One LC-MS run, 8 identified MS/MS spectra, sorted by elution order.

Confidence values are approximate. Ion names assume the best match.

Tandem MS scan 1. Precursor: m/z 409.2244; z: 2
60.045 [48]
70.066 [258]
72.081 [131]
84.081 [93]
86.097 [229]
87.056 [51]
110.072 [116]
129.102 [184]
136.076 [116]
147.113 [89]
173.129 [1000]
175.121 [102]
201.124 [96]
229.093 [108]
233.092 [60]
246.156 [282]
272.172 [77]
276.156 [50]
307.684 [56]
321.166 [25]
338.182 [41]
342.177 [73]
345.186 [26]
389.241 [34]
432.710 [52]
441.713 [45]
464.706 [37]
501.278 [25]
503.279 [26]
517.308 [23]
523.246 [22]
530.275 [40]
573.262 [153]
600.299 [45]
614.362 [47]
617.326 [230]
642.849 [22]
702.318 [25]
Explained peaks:
mz,ion
147.113,y1
276.156,y2
389.241,y3
503.279,y4
617.326,y5
201.124,b2
129.102,y1-18
600.299,y5-17
60.045,a1
173.129,a2
229.093,NN internal
342.177,INN internal
84.081,imm K-17
86.097,imm L/I
87.056,imm N
Peptide: SINNLEK [0.99]
Precursor mass error: +0.1 ppm
Organism: Mus musculus
Precursor neutral mass: 816.434 Da

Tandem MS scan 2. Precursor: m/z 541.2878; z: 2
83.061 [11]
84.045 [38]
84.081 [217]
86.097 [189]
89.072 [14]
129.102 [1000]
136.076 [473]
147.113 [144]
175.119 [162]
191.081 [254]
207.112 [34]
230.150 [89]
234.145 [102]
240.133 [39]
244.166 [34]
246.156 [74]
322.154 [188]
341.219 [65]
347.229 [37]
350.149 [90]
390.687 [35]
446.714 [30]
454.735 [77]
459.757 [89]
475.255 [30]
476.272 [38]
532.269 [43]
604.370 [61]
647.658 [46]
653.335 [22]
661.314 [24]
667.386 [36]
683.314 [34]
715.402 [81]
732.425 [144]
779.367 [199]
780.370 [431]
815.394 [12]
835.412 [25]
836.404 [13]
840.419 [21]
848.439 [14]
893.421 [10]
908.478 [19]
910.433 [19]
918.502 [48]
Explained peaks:
mz,ion
147.113,y1
234.145,y2
347.229,y3
476.272,y4
604.370,y5
732.425,y6
918.502,y7
459.757,y7^2
350.149,b2
848.439,b6
129.102,y1-18
715.402,y6-17
322.154,a2
84.045,imm E-18
84.081,imm K-17
86.097,imm L/I
136.076,imm Y
Peptide: YWQKEISK [0.99]
Precursor mass error: +0.6 ppm
Organism: Mus musculus
Precursor neutral mass: 1080.561 Da

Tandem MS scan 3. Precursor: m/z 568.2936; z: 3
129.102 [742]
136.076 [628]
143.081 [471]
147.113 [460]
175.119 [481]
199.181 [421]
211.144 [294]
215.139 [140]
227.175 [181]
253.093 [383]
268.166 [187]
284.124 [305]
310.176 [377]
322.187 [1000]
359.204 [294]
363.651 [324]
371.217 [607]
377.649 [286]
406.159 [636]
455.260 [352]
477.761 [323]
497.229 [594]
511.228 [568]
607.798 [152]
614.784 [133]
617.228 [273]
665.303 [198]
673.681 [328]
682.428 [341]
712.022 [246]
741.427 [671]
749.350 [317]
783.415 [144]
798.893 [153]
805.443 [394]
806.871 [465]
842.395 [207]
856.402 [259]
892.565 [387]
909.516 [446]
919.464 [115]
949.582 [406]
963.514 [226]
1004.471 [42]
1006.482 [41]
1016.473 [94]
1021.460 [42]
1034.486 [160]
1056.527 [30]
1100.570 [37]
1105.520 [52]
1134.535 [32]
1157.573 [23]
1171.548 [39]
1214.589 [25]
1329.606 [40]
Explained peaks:
mz,ion
175.119,y1
359.204,y3
682.428,y6
892.565,y8
949.582,y9
783.415,y15^2
253.093,b2
617.228,b6
377.649,b7^2
406.159,b8^2
511.228,b10^2
1134.535,b11
455.260,y4-17
268.166,GPL internal
136.076,imm Y
Peptide: HDGYGSHGPLLPLPSR [0.99]
Precursor mass error: +0.2 ppm
Organism: Mus musculus
Precursor neutral mass: 1701.859 Da

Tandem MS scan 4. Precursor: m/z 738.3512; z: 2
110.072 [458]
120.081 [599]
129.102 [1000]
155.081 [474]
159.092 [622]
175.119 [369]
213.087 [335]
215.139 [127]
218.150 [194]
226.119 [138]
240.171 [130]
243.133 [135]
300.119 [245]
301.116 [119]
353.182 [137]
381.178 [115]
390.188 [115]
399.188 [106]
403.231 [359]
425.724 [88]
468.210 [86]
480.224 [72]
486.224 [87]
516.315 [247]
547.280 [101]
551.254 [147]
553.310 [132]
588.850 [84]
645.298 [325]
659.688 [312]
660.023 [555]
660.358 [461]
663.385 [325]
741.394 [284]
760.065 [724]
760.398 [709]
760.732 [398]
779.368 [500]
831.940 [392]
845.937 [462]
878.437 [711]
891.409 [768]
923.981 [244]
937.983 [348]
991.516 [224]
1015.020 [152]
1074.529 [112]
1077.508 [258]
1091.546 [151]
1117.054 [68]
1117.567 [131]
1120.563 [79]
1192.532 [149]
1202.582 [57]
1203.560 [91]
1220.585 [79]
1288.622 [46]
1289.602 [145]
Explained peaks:
mz,ion
175.119,y1
547.280,y3
891.409,y7
1077.508,y9
1192.532,y10
1289.602,y11
645.298,y11^2
399.188,b4
486.224,b5
381.178,b4-18
468.210,b5-18
159.092,imm W
Peptide: VSPDSVSGAEWWR [0.99]
Precursor mass error: +2.5 ppm
Organism: Mus musculus
Precursor neutral mass: 1474.688 Da
Another precursor seems to contribute: LGEHNIDVLEGNEQFINAAK (3+, m/z 737.71): y2 218.150, y4 403.231, y5 516.315, b5 551.254, y6 663.385, b7 779.368, b8 878.437, b9 991.516, y10 1091.546, b10 1120.563, y11 1220.585

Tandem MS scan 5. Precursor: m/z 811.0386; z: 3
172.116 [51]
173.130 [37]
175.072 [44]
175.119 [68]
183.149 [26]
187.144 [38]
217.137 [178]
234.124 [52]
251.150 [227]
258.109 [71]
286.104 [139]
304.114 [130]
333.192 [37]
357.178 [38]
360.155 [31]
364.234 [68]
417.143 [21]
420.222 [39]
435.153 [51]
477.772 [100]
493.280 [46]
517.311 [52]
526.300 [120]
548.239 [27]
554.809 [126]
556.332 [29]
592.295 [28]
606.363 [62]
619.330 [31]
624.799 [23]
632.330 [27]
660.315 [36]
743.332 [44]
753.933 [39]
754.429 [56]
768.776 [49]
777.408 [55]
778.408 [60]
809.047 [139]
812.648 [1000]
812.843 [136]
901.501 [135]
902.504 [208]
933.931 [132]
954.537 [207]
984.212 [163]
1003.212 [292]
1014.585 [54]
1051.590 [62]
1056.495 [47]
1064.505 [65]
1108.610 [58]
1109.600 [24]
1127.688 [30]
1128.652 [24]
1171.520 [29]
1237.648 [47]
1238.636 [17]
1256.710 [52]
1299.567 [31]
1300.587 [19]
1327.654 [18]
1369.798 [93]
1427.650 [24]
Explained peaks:
mz,ion
333.192,y2
420.222,y3
778.408,y6
1056.495,y8
1171.520,y9
1299.567,y10
1427.650,y11
1064.505,y17^2
175.072,b2
304.114,b3
435.153,b4
548.239,b5
933.931,y15-17^2
286.104,b3-18
417.143,b4-18
Peptide: SSEMLQQSLQQDYDRAMSWK [0.99]
Precursor mass error: -0.2 ppm
Organism: Mus musculus
Precursor neutral mass: 2430.094 Da

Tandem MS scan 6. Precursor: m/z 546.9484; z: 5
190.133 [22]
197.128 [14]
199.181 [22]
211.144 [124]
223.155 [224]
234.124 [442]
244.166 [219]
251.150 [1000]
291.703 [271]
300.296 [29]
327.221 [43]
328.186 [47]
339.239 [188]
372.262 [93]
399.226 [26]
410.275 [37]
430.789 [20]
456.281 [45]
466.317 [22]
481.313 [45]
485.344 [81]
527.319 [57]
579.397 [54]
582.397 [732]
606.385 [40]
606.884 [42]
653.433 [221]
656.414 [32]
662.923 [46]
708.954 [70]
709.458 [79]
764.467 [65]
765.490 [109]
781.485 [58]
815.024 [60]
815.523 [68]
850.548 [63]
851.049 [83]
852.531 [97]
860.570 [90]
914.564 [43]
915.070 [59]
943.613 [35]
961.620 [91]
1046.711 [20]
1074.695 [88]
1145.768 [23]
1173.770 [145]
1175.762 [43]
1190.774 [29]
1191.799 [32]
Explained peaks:
mz,ion
244.166,y2
372.262,y3
485.344,y4
582.397,y5
291.703,y5^2
653.433,y6
327.221,y6^2
781.485,y7
852.531,y8
251.150,b2
606.385,b11^2
662.923,b12^2
764.467,y7-17
223.155,a2
211.144,PL internal
328.186,DLV internal
339.239,PLK internal
399.226,DLVA internal
410.275,APLK internal
456.281,IVKD internal
466.317,PLVR internal
579.397,PLVRL internal
606.884,b11^2 iso1
Peptide: IHPLVRLPLATIVKDLVAQAPLKPK [0.90]
Precursor mass error: +0.3 ppm
Organism: Mus musculus
Precursor neutral mass: 2729.706 Da

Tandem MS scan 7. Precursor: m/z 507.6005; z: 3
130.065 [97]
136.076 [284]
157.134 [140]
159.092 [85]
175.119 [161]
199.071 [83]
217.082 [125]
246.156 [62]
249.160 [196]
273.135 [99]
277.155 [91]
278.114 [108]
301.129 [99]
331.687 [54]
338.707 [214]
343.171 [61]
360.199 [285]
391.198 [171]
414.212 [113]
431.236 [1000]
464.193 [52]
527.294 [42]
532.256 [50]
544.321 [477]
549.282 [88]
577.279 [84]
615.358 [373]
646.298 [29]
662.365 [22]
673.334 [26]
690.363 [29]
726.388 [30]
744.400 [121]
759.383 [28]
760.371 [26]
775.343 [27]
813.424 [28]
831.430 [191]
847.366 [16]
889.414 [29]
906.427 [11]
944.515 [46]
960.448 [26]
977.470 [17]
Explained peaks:
mz,ion
175.119,y1
246.156,y2
360.199,y3
431.236,y4
544.321,y5
615.358,y6
744.400,y7
831.430,y8
944.515,y9
277.155,b2
391.198,b3
577.279,b4
690.363,b5
977.470,b8
343.171,y3-17
414.212,y4-17
527.294,y5-17
726.388,y7-18
813.424,y8-18
673.334,b5-17
759.383,b6-18
760.371,b6-17
889.414,b7-17
960.448,b8-17
249.160,a2
549.282,a4
662.365,a5
199.071,SE-18 internal
217.082,SE internal
273.135,NW-28 internal
278.114,YN internal
301.129,NW internal
464.193,YNW internal
136.076,imm Y
159.092,imm W
Peptide: LYNWLSEALANAR [0.99]
Precursor mass error: +0.9 ppm
Organism: Mus musculus
Precursor neutral mass: 1519.780 Da

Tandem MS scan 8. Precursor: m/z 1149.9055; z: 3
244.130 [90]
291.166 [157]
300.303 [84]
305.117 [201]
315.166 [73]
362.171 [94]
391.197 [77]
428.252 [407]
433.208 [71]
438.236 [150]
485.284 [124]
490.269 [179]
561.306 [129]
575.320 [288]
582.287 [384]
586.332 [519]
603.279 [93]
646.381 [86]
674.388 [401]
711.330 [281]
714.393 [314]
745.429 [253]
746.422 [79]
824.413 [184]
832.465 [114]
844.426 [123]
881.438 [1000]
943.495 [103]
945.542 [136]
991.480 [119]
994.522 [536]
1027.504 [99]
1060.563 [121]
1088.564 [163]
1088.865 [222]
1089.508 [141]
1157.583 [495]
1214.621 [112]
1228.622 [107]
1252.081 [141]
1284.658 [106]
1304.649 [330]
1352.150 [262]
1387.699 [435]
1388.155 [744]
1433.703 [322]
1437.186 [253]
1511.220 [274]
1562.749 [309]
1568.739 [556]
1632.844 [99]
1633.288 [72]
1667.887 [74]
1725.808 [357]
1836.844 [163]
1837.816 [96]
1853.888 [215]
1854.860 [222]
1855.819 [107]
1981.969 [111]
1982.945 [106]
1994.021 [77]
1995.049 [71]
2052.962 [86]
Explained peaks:
mz,ion
291.166,y3
438.236,y4
582.287,y6
711.330,y7
824.413,y8
881.438,y9
994.522,y10
1157.583,y11
1304.649,y12
1433.703,y13
1562.749,y14
1725.808,y15
1853.888,y16
1981.969,y17
991.480,y17^2
2052.962,y18
1252.081,y22^2
1352.150,y24^2
1437.186,y26^2
428.252,b4
575.320,b5
674.388,b6
745.429,b7
832.465,b8
945.542,b9
1060.563,b10
943.495,b17^2
1836.844,y16-17
1214.621,b12-18
244.130,KD internal
362.171,DFV internal
391.197,KDF internal
433.208,DFVA internal
490.269,KDFV internal
Peptide: ALKDFVASIDATYAKQYEEFYIGLEGSFGSK [0.99]
Precursor mass error: +0.7 ppm
Organism: Mus musculus
Precursor neutral mass: 3446.695 Da

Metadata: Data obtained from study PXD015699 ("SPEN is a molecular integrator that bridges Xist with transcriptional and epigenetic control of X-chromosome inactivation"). Sample source (organism): Mus musculus. Recorded for this sample: material: nuclear extract; extract: GFP-trap immunoprecipitate. Protein digestion was performed with trypsin. Measured on Q Exactive HF-X (HCD).